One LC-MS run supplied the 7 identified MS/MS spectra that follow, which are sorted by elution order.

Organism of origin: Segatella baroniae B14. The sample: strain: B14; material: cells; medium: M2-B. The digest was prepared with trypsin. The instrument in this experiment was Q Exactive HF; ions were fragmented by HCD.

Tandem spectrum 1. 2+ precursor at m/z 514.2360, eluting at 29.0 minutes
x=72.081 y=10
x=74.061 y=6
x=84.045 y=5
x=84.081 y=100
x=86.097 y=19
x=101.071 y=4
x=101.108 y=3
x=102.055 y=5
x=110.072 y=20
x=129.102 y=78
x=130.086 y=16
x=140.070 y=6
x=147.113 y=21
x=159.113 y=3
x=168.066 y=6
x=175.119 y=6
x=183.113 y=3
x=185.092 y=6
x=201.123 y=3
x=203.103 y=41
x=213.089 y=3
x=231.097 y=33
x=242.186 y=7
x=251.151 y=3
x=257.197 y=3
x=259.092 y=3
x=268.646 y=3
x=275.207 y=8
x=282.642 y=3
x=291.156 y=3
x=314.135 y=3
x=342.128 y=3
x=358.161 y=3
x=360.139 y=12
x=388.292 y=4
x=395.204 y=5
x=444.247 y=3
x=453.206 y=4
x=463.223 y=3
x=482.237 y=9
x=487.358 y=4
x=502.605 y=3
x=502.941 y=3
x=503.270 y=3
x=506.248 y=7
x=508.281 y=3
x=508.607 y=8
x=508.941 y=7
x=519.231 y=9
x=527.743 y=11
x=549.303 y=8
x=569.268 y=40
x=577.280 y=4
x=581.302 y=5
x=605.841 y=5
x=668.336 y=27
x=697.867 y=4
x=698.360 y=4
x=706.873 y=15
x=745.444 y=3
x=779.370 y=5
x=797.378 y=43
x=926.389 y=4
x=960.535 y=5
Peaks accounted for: 72.081 = imm. V, 74.061 = a(1), 84.045 = imm. E-H2O, 102.055 = imm. E, 175.119 = y(1), 203.103 = a(2), 213.089 = b(2)-H2O, 231.097 = b(2), 342.128 = b(3)-H2O, 358.161 = internal EEV, 360.139 = b(3), 395.204 = y(3), 482.237 = y(4), 569.268 = y(5), 668.336 = y(6), 779.370 = y(7)-H2O, 797.378 = y(7)
Putative peptide: TEEVSSGYR (0.99)
Monoisotopic mass: 1026.4618 Da
Bonds covered: 6 of 8
Probably co-isolated: KSDLHSQEEVLKK (3+), giving 147.113 = y(1), 275.207 = y(2), 388.292 = y(3), 444.247 = b(4), 487.358 = y(4), 581.302 = b(5), 745.444 = y(6), 960.535 = y(8)

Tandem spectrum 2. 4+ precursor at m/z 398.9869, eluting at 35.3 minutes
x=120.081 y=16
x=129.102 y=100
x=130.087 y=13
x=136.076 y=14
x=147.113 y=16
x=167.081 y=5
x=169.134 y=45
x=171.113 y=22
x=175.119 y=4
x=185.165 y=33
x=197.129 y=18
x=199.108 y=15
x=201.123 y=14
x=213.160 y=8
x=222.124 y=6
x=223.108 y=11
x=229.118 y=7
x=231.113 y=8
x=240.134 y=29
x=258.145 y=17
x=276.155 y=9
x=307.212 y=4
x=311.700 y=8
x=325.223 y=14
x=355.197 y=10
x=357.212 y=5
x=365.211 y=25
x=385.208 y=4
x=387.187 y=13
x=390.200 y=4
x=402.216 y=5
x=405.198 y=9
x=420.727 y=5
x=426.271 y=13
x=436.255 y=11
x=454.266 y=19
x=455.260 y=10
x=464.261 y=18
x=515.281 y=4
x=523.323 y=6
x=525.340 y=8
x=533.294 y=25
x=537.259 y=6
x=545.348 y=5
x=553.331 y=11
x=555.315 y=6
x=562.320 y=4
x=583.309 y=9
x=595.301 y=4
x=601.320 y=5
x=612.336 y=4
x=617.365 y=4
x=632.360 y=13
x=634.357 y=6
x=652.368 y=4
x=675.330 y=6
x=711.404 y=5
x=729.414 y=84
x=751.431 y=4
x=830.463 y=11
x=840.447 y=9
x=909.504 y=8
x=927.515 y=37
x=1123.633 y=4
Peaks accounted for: 129.102 = y(1)-H2O, 130.087 = y(1)-NH3, 147.113 = y(1), 169.134 = internal PV-CO, 171.113 = internal PT-CO, 185.165 = a(2), 197.129 = internal PV, 199.108 = internal PT, 201.123 = internal VE-CO, 213.160 = b(2), 229.118 = internal VE, 258.145 = y(2)-H2O, 276.155 = y(2), 325.223 = internal KPV, 355.197 = internal EKP, 357.212 = internal VEK, 365.211 = y(6)++, 387.187 = y(3)-H2O, 405.198 = y(3), 426.271 = internal TPVK, 454.266 = internal VEKP, 455.260 = y(8)-H2O++, 464.261 = y(8)++, 515.281 = y(4)-H2O, 523.323 = internal PTPVK, 533.294 = y(4), 562.320 = y(10)++, 583.309 = internal PVKEE, 617.365 = y(11)-H2O++, 632.360 = y(5), 652.368 = internal PTPVKE, 711.404 = y(6)-H2O, 729.414 = y(6), 830.463 = y(7), 909.504 = y(8)-H2O, 927.515 = y(8), 1123.633 = y(10)
Putative peptide: IVEKPVPTPVKEEK (0.99)
Monoisotopic mass: 1591.9185 Da
Bonds covered: 10 of 13

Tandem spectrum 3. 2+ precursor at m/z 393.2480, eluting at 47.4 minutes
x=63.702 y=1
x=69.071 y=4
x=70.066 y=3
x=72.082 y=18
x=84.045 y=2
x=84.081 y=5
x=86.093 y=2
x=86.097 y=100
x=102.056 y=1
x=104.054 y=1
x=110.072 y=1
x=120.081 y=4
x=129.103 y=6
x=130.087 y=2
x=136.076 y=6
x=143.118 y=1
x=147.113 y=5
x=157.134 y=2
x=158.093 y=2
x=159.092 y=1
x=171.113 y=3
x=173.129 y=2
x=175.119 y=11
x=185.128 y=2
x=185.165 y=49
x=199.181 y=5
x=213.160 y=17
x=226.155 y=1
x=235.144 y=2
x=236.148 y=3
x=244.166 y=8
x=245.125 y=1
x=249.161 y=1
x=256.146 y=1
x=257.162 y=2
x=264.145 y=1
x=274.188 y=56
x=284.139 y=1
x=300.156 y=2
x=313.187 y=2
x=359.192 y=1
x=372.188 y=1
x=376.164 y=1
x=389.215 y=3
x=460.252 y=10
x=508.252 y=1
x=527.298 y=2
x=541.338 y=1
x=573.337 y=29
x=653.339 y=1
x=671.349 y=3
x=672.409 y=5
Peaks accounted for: 72.082 = imm. V, 86.097 = imm. L/I, 157.134 = internal IA-CO, 158.093 = y(1)-NH3, 175.119 = y(1), 185.128 = internal IA, 185.165 = a(2), 213.160 = b(2), 257.162 = y(2)-NH3, 274.188 = y(2), 300.156 = internal IAD, 372.188 = y(3)-NH3, 389.215 = y(3), 460.252 = y(4), 573.337 = y(5), 672.409 = y(6)
Putative peptide: IVIADVR (0.99)
Monoisotopic mass: 784.4807 Da
Bonds covered: 6 of 6

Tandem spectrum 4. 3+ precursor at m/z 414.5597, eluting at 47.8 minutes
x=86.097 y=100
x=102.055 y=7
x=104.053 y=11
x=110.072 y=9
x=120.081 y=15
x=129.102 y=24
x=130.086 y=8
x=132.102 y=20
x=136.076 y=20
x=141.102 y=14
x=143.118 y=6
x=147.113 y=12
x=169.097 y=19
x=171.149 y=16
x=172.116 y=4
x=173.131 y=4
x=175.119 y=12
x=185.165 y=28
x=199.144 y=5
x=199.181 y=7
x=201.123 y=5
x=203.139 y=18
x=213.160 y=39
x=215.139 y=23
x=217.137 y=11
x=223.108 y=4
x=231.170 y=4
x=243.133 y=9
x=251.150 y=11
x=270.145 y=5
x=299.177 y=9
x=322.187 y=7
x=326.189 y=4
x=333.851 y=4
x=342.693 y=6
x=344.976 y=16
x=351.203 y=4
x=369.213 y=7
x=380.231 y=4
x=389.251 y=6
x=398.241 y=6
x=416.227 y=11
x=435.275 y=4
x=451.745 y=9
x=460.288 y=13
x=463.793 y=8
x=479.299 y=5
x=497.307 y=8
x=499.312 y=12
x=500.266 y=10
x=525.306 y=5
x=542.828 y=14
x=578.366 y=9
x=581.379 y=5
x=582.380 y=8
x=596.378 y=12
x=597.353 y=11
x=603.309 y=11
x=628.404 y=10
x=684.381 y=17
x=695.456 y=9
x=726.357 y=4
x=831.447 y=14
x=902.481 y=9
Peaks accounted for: 86.097 = imm. L/I, 102.055 = imm. E, 110.072 = imm. H, 120.081 = imm. F, 175.119 = y(1), 215.139 = a(2), 243.133 = b(2), 299.177 = y(5)++, 333.851 = y(9)+++, 342.693 = y(6)++, 389.251 = y(3), 416.227 = y(7)++, 451.745 = y(8)++, 460.288 = y(4), 500.266 = y(9)++, 597.353 = y(5), 684.381 = y(6), 831.447 = y(7), 902.481 = y(8)
Putative peptide: IEPAFSHATLR (0.99)
Monoisotopic mass: 1240.6564 Da
Bonds covered: 8 of 10

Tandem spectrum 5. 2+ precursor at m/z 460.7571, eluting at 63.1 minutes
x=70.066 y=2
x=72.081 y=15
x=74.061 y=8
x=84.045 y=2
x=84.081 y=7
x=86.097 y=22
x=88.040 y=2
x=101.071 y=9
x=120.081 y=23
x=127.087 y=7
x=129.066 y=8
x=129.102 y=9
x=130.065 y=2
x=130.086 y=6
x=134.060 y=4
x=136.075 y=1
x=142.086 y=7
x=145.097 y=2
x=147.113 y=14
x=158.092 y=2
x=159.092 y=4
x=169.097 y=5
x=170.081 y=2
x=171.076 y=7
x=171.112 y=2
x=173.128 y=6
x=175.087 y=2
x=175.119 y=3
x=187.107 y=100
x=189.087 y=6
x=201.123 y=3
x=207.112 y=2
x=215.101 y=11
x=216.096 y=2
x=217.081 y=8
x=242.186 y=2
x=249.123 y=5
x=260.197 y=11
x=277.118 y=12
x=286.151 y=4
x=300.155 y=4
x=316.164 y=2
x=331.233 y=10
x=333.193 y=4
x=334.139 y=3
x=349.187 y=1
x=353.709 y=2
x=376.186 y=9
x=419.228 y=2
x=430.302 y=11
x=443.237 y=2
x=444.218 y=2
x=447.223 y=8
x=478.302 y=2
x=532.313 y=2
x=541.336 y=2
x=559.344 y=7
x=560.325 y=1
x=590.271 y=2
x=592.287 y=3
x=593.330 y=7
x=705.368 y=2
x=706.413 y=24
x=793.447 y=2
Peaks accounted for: 72.081 = imm. V, 84.045 = imm. E-H2O, 84.081 = imm. K-NH3, 86.097 = imm. L/I, 88.040 = a(1), 120.081 = imm. F, 129.102 = y(1)-H2O, 130.086 = y(1)-NH3, 147.113 = y(1), 171.112 = internal VA, 187.107 = a(2), 215.101 = b(2), 242.186 = y(2)-H2O, 249.123 = internal FE-CO, 260.197 = y(2), 277.118 = internal FE, 300.155 = internal EVA, 331.233 = y(3), 353.709 = y(6)++, 376.186 = internal VFE, 430.302 = y(4), 447.223 = internal FEVA, 541.336 = y(5)-H2O, 559.344 = y(5), 706.413 = y(6)
Putative peptide: DVFEVALK (0.99)
Monoisotopic mass: 919.5015 Da
Bonds covered: 6 of 7

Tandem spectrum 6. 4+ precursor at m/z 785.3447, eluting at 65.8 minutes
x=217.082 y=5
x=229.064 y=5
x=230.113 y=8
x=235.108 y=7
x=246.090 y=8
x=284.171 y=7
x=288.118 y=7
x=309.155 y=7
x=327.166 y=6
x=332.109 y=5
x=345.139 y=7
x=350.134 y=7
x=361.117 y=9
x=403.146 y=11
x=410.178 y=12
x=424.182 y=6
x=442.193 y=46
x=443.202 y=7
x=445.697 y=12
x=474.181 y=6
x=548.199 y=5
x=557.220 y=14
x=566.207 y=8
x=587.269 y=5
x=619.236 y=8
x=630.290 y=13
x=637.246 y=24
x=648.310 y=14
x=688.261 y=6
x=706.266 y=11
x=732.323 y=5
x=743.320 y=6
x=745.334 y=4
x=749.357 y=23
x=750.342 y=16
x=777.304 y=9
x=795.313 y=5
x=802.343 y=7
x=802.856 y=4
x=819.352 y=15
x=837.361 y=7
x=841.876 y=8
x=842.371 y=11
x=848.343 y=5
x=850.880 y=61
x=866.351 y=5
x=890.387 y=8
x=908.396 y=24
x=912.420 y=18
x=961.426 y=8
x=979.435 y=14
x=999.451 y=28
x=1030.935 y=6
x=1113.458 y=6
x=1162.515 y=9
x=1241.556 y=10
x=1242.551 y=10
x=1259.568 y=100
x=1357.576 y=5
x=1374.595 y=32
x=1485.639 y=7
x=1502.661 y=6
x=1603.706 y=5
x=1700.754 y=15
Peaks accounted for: 217.082 = internal DT, 230.113 = internal TQ, 235.108 = b(2), 246.090 = internal NM, 284.171 = y(2), 288.118 = internal ADT, 309.155 = internal PTQ-H2O, 327.166 = internal PTQ, 332.109 = internal DTD, 345.139 = internal TQD, 350.134 = b(3), 361.117 = internal NMD, 403.146 = internal ADTD, 442.193 = internal DPTQ, 548.199 = b(5)-H2O, 566.207 = b(5), 619.236 = b(6)-H2O, 630.290 = y(10)++, 637.246 = b(6), 648.310 = y(5), 732.323 = b(7)-H2O, 743.320 = y(12)-NH3++, 749.357 = y(6), 819.352 = b(8)-H2O, 837.361 = b(8), 841.876 = y(14)-H2O++, 842.371 = y(14)-NH3++, 850.880 = y(14)++, 890.387 = b(9)-H2O, 908.396 = b(9), 912.420 = y(7), 961.426 = b(10)-H2O, 979.435 = b(10), 999.451 = y(8), 1030.935 = y(17)++, 1162.515 = y(9), 1241.556 = y(10)-H2O, 1242.551 = y(10)-NH3, 1259.568 = y(10), 1357.576 = y(11)-NH3, 1374.595 = y(11), 1485.639 = y(12)-NH3, 1502.661 = y(12), 1603.706 = y(13), 1700.754 = y(14)
Putative peptide: YADTDAISAAVNMDPTQDPYSYTSNYHK (0.99)
Monoisotopic mass: 3137.3560 Da
Bonds covered: 19 of 27

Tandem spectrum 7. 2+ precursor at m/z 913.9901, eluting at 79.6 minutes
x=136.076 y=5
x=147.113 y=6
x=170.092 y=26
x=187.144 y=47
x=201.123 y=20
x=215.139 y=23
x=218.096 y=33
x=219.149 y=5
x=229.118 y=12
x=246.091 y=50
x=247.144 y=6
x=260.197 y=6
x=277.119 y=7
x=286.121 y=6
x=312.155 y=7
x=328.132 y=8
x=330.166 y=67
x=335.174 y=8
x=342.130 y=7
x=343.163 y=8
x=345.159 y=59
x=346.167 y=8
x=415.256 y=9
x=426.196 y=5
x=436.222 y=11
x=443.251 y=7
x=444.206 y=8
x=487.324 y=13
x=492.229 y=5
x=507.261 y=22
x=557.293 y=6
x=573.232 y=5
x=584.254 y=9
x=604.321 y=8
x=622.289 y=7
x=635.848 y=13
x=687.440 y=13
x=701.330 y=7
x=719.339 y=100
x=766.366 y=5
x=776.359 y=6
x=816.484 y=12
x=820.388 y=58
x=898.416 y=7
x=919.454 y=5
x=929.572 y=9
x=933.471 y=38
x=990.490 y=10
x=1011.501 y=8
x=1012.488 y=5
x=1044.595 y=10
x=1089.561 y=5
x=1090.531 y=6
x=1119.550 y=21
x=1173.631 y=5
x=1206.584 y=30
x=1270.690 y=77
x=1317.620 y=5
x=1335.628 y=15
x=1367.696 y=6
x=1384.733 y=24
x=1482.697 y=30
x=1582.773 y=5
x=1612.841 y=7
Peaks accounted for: 147.113 = y(1), 187.144 = a(2), 215.139 = b(2), 260.197 = y(2), 312.155 = b(3)-H2O, 330.166 = b(3), 342.130 = internal PED, 343.163 = internal DIN, 415.256 = a(4), 443.251 = b(4), 444.206 = internal ESIN, 487.324 = y(4), 557.293 = b(5), 584.254 = internal PEDIE, 635.848 = y(11)++, 687.440 = y(6), 766.366 = b(7)-NH3, 816.484 = y(7), 898.416 = b(8), 929.572 = y(8), 1011.501 = b(9), 1044.595 = y(9), 1173.631 = y(10), 1270.690 = y(11), 1367.696 = y(12)-NH3, 1384.733 = y(12), 1612.841 = y(14)
Putative peptide: TIDINPEDIESINILK (0.99)
Monoisotopic mass: 1825.9673 Da
Bonds covered: 12 of 15
Probably co-isolated: NMVFESWLTPDATGMK (2+), giving 246.091 = b(2), 335.174 = y(3), 345.159 = b(3), 436.222 = y(4), 492.229 = b(4), 507.261 = y(5), 622.289 = y(6), 719.339 = y(7), 820.388 = y(8), 933.471 = y(9), 1119.550 = y(10), 1206.584 = y(11), 1335.628 = y(12), 1482.697 = y(13)